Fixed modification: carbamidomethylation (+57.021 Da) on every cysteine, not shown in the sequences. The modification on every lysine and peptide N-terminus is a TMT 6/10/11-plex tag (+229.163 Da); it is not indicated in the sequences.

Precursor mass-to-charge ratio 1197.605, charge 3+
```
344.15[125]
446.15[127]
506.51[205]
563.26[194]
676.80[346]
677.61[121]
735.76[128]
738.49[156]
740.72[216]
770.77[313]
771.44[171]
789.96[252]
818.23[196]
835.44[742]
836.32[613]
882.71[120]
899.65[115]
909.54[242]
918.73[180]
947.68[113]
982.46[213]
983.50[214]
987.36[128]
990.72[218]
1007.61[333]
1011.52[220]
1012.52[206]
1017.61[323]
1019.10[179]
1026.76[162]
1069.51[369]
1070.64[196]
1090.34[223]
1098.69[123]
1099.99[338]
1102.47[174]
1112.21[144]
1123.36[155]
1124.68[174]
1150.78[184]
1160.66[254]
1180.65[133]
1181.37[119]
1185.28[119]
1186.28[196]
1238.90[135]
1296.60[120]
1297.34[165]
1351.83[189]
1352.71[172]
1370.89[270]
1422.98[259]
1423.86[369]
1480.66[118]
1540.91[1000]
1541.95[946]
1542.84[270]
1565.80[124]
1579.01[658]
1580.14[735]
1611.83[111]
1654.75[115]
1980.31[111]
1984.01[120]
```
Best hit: AAEYAYLLNLAGVGAEGSAPFVQSFPYEVDGR
Est. probability: 90%
Mods: only the fixed ones | Calculated monoisotopic mass: 3589.7932 Da | Share of listed intensity explained: 52% | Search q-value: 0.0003 | Measured neutral mass: 3589.793 Da | Order not fixed by the main ion series: A1-L7, G12-V13, G14-E16, G17-S18, P20-F21, V22-Q23, Y27-E28, V29-R32
Interpreted peaks: a(2) = 344.15, y(4) = 446.15, b(7)^2 = 506.51, y(6) = 738.49, y(13)^2 = 770.77, y(7) = 835.44, b(16)-18^2 = 909.54, b(16)^2 = 918.73, y(8) = 982.46, a(7) = 983.50, b(18)^2 = 990.72, b(7) = 1011.52, y(9) = 1069.51, y(9)+i = 1070.64, b(8) = 1124.68, y(10)-17 = 1180.65, b(9) = 1238.90, y(11) = 1296.60, b(10) = 1351.83, b(10)+i = 1352.71, b(11) = 1422.98, y(13) = 1540.91, y(13)+i = 1541.95, b(13) = 1579.01, b(13)+i = 1580.14, y(14) = 1611.83, b(18) = 1980.31

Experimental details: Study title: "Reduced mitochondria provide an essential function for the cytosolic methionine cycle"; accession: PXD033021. Derived from Paratrimastix pyriformis. Experimental condition: material: cells; tmt channels: differential centrifugation subcellular fractions (LOPIT). Proteins were subjected to digestion with trypsin. Fragment spectra were generated by CID and measured on Orbitrap Fusion. Expect fragment mass errors of up to 0.5 m/z.